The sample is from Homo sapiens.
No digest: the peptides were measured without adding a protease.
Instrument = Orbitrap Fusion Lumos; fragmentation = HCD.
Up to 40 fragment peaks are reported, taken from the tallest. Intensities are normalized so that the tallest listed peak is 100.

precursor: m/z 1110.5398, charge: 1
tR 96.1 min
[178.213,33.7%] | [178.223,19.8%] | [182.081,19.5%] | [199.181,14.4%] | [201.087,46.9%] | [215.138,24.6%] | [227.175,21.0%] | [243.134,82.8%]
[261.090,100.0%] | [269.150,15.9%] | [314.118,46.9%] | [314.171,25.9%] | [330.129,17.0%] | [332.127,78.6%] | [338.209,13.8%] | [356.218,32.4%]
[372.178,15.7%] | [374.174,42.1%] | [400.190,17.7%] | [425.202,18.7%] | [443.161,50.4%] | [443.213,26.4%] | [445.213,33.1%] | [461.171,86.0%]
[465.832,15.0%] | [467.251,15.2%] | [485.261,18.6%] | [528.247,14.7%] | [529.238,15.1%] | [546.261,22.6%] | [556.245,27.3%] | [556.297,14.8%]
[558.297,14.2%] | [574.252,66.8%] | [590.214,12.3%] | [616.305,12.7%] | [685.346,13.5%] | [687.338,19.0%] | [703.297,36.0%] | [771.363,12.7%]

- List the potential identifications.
  EAMEILELY
Est. probability: 0.99

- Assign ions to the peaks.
  182.081 = y1, 201.087 = b2, 332.127 = b3, 338.209 = internal EIL-18, 356.218 = internal EIL, 374.174 = internal MEI, 443.161 = b4-18, 445.213 = internal AMEI, 461.171 = b4, 485.261 = internal EILE, 546.261 = a5, 556.245 = b5-18, 574.252 = b5, 687.338 = b6